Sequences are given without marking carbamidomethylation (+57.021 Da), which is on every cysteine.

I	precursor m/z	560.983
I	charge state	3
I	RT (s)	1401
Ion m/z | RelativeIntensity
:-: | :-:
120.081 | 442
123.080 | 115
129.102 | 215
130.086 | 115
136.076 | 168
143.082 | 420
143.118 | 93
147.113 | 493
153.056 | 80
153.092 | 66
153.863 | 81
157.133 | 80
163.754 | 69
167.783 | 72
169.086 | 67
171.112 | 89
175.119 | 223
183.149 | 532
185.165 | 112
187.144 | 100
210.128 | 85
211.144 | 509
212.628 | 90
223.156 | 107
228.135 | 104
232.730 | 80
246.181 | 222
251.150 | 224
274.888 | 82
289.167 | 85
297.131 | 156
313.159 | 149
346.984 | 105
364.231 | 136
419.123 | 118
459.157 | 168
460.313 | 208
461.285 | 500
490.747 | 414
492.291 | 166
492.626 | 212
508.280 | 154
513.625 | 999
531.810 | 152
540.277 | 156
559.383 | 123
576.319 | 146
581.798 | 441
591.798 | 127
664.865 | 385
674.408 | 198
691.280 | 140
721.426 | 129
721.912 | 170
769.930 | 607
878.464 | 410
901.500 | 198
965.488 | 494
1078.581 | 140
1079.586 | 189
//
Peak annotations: y1-H2O 129.102; y1-NH3 130.086; b2 143.082; y1 147.113; y2 246.181; y4 460.313; internal-PILH 461.285; y14(3+) 513.625; y5 559.383; y12(2+) 664.865; y6 674.408; y14(2+) 769.930; y8 878.464; y9-CH4SO 901.500; y9 965.488; y10 1078.581
Candidate sequences:
1) AAPILHLSGM[Oxidation]DVTIVK (prob. 99%)
Mods: oxidation on M10
Monoisotopic mass: 1679.9280 Da
Matched intensity: 44%
From protein: Acylglycerol kinase, mitochondrial (AGK, Q53H12)
Position in protein: 84-99
Stretches of unproven order: P3-I4, L5-H6, G9-M10, T13-I14

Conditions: The sample derives from Homo sapiens. Sample details: run type: fraction series; strain: HEK293; material: cells; fraction: 16. Spectra were acquired by HCD fragmentation.